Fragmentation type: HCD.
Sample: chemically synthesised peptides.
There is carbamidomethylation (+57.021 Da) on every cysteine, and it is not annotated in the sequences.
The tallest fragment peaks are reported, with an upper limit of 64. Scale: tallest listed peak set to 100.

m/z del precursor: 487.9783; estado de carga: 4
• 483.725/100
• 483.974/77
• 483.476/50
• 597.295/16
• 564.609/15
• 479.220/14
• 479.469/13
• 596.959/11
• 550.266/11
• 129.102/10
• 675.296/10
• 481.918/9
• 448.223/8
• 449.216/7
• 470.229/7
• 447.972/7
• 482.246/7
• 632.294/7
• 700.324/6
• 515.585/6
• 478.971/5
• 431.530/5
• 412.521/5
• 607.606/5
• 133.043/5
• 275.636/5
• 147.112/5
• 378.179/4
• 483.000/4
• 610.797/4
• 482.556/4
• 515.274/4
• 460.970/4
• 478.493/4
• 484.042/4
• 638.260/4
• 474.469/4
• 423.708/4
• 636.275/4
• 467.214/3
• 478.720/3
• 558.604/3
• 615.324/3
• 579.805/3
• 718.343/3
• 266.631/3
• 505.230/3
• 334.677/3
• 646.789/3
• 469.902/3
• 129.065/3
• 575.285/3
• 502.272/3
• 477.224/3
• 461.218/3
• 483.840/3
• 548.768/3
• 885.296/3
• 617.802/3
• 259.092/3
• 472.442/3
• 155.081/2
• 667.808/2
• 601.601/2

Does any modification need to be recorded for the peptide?
None to report.

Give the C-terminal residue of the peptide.
Lysine, i.e. K.

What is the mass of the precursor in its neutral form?
The value is 1947.884 Da, the product of (m/z − 1.00728) and 4.

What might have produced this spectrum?
CPFHTRPCASGKTACAK (very strong)

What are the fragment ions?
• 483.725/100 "p-NH3++++"
• 483.974/77 "p-NH3++++ isotope"
• 483.476/50 "p-H2O++++"
• 597.295/16 "y16+++ isotope"
• 564.609/15 "y15+++"
• 479.220/14 "?"
• 479.469/13 "?"
• 596.959/11 "y16+++"
• 550.266/11 "y5"
• 129.102/10 "y1-H2O"
• 675.296/10 "?"
• 481.918/9 "?"
• 448.223/8 "y16++++ isotope"
• 449.216/7 "y4"
• 470.229/7 "?"
• 447.972/7 "y16++++"
• 482.246/7 "?"
• 632.294/7 "?"
• 700.324/6 "b12++"
• 515.585/6 "y14+++"
• 478.971/5 "?"
• 431.530/5 "?"
• 412.521/5 "?"
• 607.606/5 "?"
• 133.043/5 "a1"
• 275.636/5 "y5++"
• 147.112/5 "y1"
• 378.179/4 "y3"
• 483.000/4 "?"
• 610.797/4 "?"
• 482.556/4 "?"
• 515.274/4 "?"
• 460.970/4 "?"
• 478.493/4 "?"
• 484.042/4 "?"
• 638.260/4 "?"
• 474.469/4 "?"
• 423.708/4 "y15++++"
• 636.275/4 "b11++"
• 467.214/3 "b12+++"
• 478.720/3 "?"
• 558.604/3 "?"
• 615.324/3 "?"
• 579.805/3 "?"
• 718.343/3 "?"
• 266.631/3 "y5-H2O++"
• 505.230/3 "?"
• 334.677/3 "?"
• 646.789/3 "?"
• 469.902/3 "y13+++"
• 129.065/3 "?"
• 575.285/3 "?"
• 502.272/3 "?"
• 477.224/3 "?"
• 461.218/3 "int(KTAC)"
• 483.840/3 "?"
• 548.768/3 "?"
• 885.296/3 "?"
• 617.802/3 "?"
• 259.092/3 "?"
• 472.442/3 "?"
• 155.081/2 "?"
• 667.808/2 "?"
• 601.601/2 "b16+++"